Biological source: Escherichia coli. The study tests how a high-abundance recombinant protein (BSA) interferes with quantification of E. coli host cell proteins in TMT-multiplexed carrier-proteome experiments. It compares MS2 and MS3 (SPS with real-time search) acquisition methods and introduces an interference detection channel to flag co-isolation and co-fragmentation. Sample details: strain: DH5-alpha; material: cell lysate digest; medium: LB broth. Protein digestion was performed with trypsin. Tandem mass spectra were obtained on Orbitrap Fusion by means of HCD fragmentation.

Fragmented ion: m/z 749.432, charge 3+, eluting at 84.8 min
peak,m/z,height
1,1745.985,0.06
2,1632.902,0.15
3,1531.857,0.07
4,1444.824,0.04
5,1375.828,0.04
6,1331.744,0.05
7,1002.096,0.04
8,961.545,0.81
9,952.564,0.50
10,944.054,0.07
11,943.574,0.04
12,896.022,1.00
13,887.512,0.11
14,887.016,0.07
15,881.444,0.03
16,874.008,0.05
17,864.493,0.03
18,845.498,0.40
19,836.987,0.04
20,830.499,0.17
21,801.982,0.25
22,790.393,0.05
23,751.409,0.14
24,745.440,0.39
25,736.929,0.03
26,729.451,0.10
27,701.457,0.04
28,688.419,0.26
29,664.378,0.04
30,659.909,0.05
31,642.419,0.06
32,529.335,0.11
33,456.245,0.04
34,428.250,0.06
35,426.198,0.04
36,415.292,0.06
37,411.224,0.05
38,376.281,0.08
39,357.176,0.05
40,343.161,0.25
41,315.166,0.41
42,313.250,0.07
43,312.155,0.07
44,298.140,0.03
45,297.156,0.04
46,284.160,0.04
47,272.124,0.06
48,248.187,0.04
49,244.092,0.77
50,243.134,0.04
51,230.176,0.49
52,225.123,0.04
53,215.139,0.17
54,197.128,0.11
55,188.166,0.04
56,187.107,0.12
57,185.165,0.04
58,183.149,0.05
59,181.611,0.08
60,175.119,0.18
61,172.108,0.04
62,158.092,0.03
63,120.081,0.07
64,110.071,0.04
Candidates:
1. AGDVITSLNGK[TMT6plex]PISSFAALR	99%
Modified residues: a TMT 6/10/11-plex tag on K11
Matched intensity: 71%
Backbone bonds with an ion: 13 of 19
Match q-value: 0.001
Source protein: Periplasmic serine endoprotease DegP (degP, P0C0V1)
Position in protein: 332-351
Order taken from the database: A1-D3, S15-L19
Peak assignments:
175.119: y1
664.378: y6
751.409: y7
864.493: y8
961.545: y9
659.909: y10²⁺
1375.828: y11
688.419: y11²⁺
745.440: y12²⁺
801.982: y13²⁺
845.498: y14²⁺
896.022: y15²⁺
952.564: y16²⁺
1002.096: y17²⁺
244.092: b3
343.161: b4
456.245: b5
158.092: y1-NH3
736.929: y12-NH3²⁺
836.987: y14-NH3²⁺
887.016: y15-H2O²⁺
887.512: y15-NH3²⁺
944.054: y16-NH3²⁺
315.166: a4
428.250: a5
197.128: internal IT-H2O
215.139: internal IT
272.124: internal GDV
120.081: Imm-F